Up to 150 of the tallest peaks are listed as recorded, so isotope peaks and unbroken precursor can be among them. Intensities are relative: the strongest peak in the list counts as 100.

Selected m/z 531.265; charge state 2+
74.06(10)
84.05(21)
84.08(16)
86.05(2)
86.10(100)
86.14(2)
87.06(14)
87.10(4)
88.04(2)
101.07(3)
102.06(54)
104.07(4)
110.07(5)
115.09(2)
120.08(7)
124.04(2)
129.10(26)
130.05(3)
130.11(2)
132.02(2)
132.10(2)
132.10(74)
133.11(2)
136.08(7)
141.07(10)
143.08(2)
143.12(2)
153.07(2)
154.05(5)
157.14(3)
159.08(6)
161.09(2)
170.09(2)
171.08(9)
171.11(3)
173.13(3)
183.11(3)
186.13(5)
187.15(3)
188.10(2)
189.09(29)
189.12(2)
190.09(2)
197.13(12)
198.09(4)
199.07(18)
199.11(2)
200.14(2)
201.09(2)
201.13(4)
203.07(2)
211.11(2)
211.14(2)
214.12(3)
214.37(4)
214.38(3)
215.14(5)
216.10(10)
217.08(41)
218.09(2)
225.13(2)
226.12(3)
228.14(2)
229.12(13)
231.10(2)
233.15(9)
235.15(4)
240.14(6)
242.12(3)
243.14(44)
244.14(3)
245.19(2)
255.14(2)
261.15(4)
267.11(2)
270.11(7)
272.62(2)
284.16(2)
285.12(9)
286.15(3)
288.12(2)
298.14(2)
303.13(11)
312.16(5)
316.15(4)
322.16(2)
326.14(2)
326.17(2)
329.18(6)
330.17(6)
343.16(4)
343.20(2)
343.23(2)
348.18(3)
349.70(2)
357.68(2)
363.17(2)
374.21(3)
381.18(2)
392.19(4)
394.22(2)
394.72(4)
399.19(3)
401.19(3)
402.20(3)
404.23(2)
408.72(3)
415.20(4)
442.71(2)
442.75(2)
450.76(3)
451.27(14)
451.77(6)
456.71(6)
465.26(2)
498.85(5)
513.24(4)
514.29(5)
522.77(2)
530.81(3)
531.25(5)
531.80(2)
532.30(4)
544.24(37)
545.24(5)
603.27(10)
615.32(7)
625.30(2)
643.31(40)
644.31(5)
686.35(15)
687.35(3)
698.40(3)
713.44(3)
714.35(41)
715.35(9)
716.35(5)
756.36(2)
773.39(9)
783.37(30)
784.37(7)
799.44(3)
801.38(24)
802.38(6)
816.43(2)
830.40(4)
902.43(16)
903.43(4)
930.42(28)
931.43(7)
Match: REEEVASEL
Confidence: confident
Runners-up: none
Chemical formula: C43H72N12O19; Theoretical neutral mass: 1060.5037 Da; Explained intensity: 66%; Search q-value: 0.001; Protein's organism: Homo sapiens; Precursor neutral mass: 1060.515 Da; Residues the ladder does not order: R1-E2
Fragment assignments: 86.10 = imm L/I; 132.10 = y1+; 102.06 = imm E; 243.14 = y2-H2O+; 217.08 = int(SE); 714.35 = b6+; 643.31 = b5+; 544.24 = b4+; 783.37 = b7-H2O+; 189.09 = int(SE-CO); 930.42 = b8+; 801.38 = b7+; 84.05 = imm E-H2O; 199.07 = int(SE-H2O); 902.43 = a8+; 686.35 = a6+; 229.12 = int(EV); 141.07 = int(AS-H2O); 715.35 = b6+ M+1; 773.39 = a7+; 784.37 = b7-H2O+ M+1; 931.43 = b8+ M+1; 615.32 = a5+; 270.11 = int(ASE-H2O); 802.38 = b7+ M+1; 456.71 = b8-H2O++; 330.17 = y3-H2O+; 159.08 = int(AS); 716.35 = b6+ M+2; 545.24 = b4+ M+1; 644.31 = b5+ M+1; 87.10 = imm L/I M+1; 201.13 = int(EV-CO); 392.19 = b7-H2O++; 261.15 = y2+; 415.20 = b3+; 903.43 = a8+ M+1; 244.14 = y2-H2O+ M+1; 348.18 = y3+; 687.35 = a6+ M+1; 171.11 = int(VA); 286.15 = b2+; 401.19 = b7++; 272.62 = b4++; 218.09 = int(SE) M+1; 133.11 = y1+ M+1; 288.12 = int(ASE); 211.11 = int(EV-H2O); 357.68 = b6++; 625.30 = b5-H2O+; 190.09 = int(SE-CO) M+1; 143.12 = int(VA-CO); 322.16 = b5++

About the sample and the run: Sampled organism(s): Homo sapiens. Experimental condition: strain: HAP1; material: cultured cells; extract: HLA class I immunopeptides (W6/32 immunoprecipitation). Which protease was used? None; the peptides were measured undigested. Spectra from Q Exactive HF, fragmentation method HCD.